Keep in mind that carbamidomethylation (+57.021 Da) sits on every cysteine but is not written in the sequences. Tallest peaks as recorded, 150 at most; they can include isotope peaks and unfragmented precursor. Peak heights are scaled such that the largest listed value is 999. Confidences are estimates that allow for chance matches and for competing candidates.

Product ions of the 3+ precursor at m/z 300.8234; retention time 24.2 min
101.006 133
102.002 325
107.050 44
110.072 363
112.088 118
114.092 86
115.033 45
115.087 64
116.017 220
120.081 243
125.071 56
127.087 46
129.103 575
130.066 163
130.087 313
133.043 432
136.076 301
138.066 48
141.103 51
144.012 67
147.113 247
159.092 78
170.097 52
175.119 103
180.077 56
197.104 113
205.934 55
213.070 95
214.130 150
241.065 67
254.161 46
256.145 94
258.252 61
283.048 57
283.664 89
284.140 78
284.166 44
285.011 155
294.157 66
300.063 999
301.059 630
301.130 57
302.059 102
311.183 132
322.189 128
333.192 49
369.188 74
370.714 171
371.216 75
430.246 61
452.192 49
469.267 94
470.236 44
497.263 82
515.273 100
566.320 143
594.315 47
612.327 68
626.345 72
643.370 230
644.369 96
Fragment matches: immonium R-17 = 112.088; y1-18 = 129.103; y1-17 = 130.087; a1 = 133.043; y1 = 147.113; immonium W = 159.092; internal PGR = 311.183; y5(2+) = 322.189; y2 = 333.192; y6(2+) = 370.714; y6(2+) 13C = 371.216; y3 = 430.246; internal GRPW = 497.263; internal PGRPW = 594.315; y5-17 = 626.345; y5 = 643.370; y5 13C = 644.369
Sequence: CPGRPWK
Confidence: 0.99
Modifications: only the fixed ones | Elemental formula: C40H61N13O9S | Precursor error: +5.3 ppm | Bonds covered: 5 of 6 | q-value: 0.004 | Source protein: Thiol proteinase inhibitor (KNG1, A0A5F5PUE2) | Taxon: Equus caballus | Measured neutral mass: 899.448 Da | Order taken from the database: G3-R4

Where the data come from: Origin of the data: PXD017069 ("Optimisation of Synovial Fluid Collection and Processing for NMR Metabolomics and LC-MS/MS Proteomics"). Sample organism: Equus caballus. Conditions of this sample: material: synovial fluid; digestion: Lys-C then trypsin. The sample was digested using trypsin. What were the spectra measured on? Q Exactive.